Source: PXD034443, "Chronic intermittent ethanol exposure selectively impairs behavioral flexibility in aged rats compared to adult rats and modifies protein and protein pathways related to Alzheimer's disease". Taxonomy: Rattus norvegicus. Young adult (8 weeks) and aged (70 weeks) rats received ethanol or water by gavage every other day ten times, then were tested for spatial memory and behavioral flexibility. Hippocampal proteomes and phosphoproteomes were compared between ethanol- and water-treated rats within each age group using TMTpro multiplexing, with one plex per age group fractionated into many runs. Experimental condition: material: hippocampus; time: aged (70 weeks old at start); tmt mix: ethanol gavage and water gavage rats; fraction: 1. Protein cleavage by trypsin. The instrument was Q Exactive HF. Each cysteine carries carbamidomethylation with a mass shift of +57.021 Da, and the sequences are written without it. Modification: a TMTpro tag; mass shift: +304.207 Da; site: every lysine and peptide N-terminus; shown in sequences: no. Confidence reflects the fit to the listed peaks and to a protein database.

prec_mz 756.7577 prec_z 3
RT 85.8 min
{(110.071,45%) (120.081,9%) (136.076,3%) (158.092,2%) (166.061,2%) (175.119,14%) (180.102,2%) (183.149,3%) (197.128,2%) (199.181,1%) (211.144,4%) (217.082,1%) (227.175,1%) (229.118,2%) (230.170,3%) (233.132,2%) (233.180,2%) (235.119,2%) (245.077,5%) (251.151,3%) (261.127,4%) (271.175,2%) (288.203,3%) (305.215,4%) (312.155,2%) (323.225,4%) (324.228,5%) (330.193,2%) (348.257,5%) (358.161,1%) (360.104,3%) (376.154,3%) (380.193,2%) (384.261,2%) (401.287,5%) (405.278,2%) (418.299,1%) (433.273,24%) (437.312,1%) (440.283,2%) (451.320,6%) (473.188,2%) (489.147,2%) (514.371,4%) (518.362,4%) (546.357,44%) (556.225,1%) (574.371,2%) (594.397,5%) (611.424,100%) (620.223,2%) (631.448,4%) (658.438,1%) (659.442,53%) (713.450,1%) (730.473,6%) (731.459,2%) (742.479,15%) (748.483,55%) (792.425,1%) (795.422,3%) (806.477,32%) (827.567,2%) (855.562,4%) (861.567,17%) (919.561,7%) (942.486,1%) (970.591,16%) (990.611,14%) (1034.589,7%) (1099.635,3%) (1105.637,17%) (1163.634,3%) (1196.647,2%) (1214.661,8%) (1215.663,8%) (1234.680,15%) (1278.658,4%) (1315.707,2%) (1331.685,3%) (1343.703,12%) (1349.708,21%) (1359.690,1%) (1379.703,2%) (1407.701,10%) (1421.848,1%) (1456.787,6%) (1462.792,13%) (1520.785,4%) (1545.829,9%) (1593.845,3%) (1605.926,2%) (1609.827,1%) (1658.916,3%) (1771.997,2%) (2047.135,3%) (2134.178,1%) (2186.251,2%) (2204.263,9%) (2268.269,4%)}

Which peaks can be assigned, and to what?
110.071 [imm(H)], 158.092 [y(1)-17], 175.119 [y(1)], 183.149 [PL-28 internal], 199.181 [LL-28 internal], 211.144 [PL internal], 217.082 [DE-28 internal], 227.175 [LL internal], 229.118 [LD internal], 233.132 [LM[Oxidation]-28 internal], 235.119 [HP internal], 245.077 [DE internal], 251.151 [IH internal], 261.127 [LM[Oxidation] internal], 271.175 [y(2)-17], 288.203 [y(2)], 305.215 [whole tag], 324.228 [PLL internal], 358.161 [LDE internal], 360.104 [DED internal], 376.154 [M[Oxidation]LD internal], 380.193 [EIH internal], 384.261 [y(3)-17], 401.287 [y(3)], 405.278 [a(1)], 433.273 [b(1)], 437.312 [PLLI internal], 473.188 [LDED internal], 489.147 [DEDE internal], 514.371 [y(4)], 518.362 [a(2)], 546.357 [b(2)], 594.397 [y(5)-17], 611.424 [y(5)], 631.448 [a(3)], 659.442 [b(3)], 731.459 [y(6)-17], 742.479 [b(4)-64], 748.483 [y(6)], 806.477 [b(4)], 855.562 [b(5)-64], 861.567 [y(7)], 919.561 [b(5)], 970.591 [b(6)-64], 990.611 [y(8)], 1034.589 [b(6)], 1099.635 [b(7)-64], 1105.637 [y(9)], 1163.634 [b(7)], 1214.661 [b(8)-64], 1215.663 [b(8)-64 13C], 1234.680 [y(10)], 1278.658 [b(8)], 1331.685 [y(11)-18], 1343.703 [b(9)-64], 1349.708 [y(11)], 1379.703 [a(9)], 1407.701 [b(9)], 1456.787 [b(10)-64], 1462.792 [y(12)], 1520.785 [b(10)], 1545.829 [y(13)-64], 1593.845 [b(11)-64], 1609.827 [y(13)], 1658.916 [y(14)-64], 1771.997 [y(15)-64], 2268.269 [precursor]

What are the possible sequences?
QLLM[Oxidation]LDEDEIHPLLIR (confidence 99%)